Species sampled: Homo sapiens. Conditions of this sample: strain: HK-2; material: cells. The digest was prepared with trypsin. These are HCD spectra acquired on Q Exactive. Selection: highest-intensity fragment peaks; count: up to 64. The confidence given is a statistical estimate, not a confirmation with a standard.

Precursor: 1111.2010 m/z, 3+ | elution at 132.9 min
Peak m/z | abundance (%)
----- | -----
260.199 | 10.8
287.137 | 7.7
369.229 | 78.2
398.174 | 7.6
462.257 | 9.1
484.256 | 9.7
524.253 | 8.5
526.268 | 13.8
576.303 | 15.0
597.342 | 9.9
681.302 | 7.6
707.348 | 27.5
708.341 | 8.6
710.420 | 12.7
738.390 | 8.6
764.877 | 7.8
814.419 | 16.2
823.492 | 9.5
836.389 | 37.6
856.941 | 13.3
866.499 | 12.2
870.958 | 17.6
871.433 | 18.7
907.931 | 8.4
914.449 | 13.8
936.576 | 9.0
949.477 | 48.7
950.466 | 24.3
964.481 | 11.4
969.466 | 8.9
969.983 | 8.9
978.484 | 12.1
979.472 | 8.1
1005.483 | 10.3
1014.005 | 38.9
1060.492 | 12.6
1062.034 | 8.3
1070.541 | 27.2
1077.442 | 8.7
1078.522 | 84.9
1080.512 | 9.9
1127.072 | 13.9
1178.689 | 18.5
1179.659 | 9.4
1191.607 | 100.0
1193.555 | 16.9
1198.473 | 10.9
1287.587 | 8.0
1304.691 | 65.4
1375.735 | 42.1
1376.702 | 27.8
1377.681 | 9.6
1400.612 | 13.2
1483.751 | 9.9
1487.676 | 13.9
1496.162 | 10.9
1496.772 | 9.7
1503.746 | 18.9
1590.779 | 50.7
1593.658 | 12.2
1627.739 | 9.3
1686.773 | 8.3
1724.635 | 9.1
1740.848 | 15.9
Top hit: C(pyrocam)TPPIEASQC(cam)HEAEMTDNVNQLLLLDPPR
Match confidence: outside chance, 35%
Close rivals: anything else (favoured, 65%)
Neutral mass: 3330.581 Da
Annotated peaks:
* 369.229 = y3
* 484.256 = y4
* 597.342 = y5
* 681.302 = b6
* 710.420 = y6
* 823.492 = y7
* 936.576 = y8
* 969.983 = y17^2
* 1077.442 = b19^2
* 1178.689 = y10
* 1198.473 = b21^2
* 1593.658 = b14